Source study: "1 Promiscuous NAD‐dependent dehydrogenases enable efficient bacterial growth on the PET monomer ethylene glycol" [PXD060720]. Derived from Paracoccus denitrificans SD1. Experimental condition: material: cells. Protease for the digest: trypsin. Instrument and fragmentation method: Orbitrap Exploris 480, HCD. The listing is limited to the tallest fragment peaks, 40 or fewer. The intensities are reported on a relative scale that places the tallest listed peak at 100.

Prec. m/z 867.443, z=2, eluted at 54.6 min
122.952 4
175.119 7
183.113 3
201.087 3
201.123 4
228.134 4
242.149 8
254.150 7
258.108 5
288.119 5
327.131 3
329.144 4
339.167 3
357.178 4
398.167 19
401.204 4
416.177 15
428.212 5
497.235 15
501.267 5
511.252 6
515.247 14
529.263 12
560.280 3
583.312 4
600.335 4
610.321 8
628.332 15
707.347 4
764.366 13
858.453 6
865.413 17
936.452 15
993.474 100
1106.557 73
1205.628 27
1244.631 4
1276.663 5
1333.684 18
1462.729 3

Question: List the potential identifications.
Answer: ISAEGAVIGATGFQQER - very strong

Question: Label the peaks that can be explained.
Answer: 175.119 y1; 183.113 b2-H2O; 201.087 internal AE; 201.123 b2; 228.134 internal GAV; 242.149 internal IGA; 254.150 b3-H2O; 258.108 internal QE; 288.119 internal SAE; 329.144 internal AEGA; 357.178 internal EGAV; 401.204 b4; 501.267 a6; 511.252 b6-H2O; 529.263 b6; 560.280 y4; 600.335 a7; 610.321 b7-H2O; 628.332 b7; 707.347 y5; 764.366 y6; 865.413 y7; 936.452 y8; 993.474 y9; 1106.557 y10; 1205.628 y11; 1276.663 y12; 1333.684 y13; 1462.729 y14

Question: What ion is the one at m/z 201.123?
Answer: The ion b2 accounts for m/z 201.123: the first 2 residues (IS), charge 1+.